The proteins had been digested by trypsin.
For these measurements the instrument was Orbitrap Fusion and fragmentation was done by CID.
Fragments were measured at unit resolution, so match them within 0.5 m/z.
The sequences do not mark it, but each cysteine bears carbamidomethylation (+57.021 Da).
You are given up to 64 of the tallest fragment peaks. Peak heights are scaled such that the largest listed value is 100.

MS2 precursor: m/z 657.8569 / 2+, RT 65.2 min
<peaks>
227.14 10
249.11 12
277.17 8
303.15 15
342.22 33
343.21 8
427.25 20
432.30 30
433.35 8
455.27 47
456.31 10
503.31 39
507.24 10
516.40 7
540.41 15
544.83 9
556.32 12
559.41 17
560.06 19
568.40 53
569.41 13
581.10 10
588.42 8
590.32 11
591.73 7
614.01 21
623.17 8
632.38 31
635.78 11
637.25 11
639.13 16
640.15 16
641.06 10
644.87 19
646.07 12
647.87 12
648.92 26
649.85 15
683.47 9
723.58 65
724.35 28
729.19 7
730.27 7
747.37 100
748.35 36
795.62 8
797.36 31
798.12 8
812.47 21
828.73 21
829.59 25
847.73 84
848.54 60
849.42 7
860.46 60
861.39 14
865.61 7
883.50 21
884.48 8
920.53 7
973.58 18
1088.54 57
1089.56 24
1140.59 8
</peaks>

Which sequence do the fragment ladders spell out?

The precursor is at m/z 657.8569, its charge is 2+, and its neutral mass is 1313.699 Da.

y series | from C-terminus | start H2O + H+ (19.018):
y2 303.15: +284.13 = a gap, perhaps F + H, or H + M(+15.99), or K/Q + R
y3 432.30: +129.15 = E
y4 503.31: +71.01 = A
y5 632.38: +129.07 = E
y6 747.37: +114.99 = D
y7 860.46: +113.09 = L/I
y8 973.58: +113.12 = L/I
y9 1088.54: +114.96 = D
MH+ minus the last y ion: 226.17 = a gap, perhaps E + P, or L/I + L/I

Reading the b ions from the N-terminus, with a proton (1.007) as the start:
b2 227.14: +226.13 = a gap, perhaps E + P, or L/I + L/I
b3 342.22: +115.08 = D
b4 455.27: +113.05 = L/I
b5 568.40: +113.13 = L/I
b6 683.47: +115.07 = D
b7 812.47: +129.00 = E
b8 883.50: +71.03 = A
b10 1140.59: +257.09 = a gap, perhaps A + W, or C(+57.02) + P, or E + K/Q, or R + T
From the last b ion up to MH+ less water: 156.11 = R

Across the two ladders, b 1140.59 to the complement of y 303.15: 128.03 = K/Q

That gives <gap 226.13>DLLDEAE(K/Q)R; these steps do not settle the rest. Leu and Ile weigh the same, so both are written L.

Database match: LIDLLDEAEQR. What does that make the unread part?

- LI: calculated 226.168, observed 226.13
Whole peptide: calculated 1313.683 Da, measured 1313.699.

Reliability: 0.99
Ion assignments:
  303.15 y2
  432.30 y3
  503.31 y4
  632.38 y5
  747.37 y6
  860.46 y7
  973.58 y8
  1088.54 y9
  544.83 y9++
  227.14 b2
  342.22 b3
  455.27 b4
  568.40 b5
  683.47 b6
  812.47 b7
  883.50 b8
  1140.59 b10
  865.61 b8-H2O
  427.25 a4
  540.41 a5
  648.92 precursor-H2O++
  433.35 y3 iso1
  456.31 b4 iso1
  569.41 b5 iso1
  748.35 y6 iso1
  861.39 y7 iso1
  884.48 b8 iso1
  1089.56 y9 iso1